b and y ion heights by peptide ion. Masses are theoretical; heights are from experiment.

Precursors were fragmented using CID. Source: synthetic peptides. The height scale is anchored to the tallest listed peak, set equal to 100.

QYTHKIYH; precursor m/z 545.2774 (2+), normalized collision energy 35
156.0768, 18 y_1
265.6215, 8 b_4++
292.1292, 10 b_2
319.1401, 36 y_2
349.1927, 8 y_5++
399.7165, 7 y_6++
432.2242, 49 y_3
467.7427, 100 b_7++
481.2481, 11 y_7++
530.2358, 2 b_4
560.3191, 26 y_4
658.3307, 7 b_5
697.3780, 15 y_5
771.4148, 13 b_6
798.4257, 61 y_6
934.4781, 56 b_7

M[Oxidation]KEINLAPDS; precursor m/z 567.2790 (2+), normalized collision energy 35
221.0768, 1 y_2
318.1296, 53 y_3
373.1993, 2 b_6++
389.1667, 17 y_4
405.1802, 2 b_3
408.7178, 2 b_7++
457.2442, 1 b_8++
502.2508, 4 y_5
514.7577, 10 b_9++
518.2643, 9 b_4
616.2937, 5 y_6
632.3073, 2 b_5
729.3777, 2 y_7
745.3913, 20 b_6
816.4284, 100 b_7
858.4203, 1 y_8

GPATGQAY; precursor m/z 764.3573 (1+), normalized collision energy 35
226.1186, 4 b_3
327.1663, 11 b_4
381.1768, 5 y_3
384.1878, 10 b_5
438.1983, 5 y_4
512.2463, 34 b_6
539.2460, 47 y_5
583.2834, 100 b_7
610.2831, 4 y_6
707.3359, 4 y_7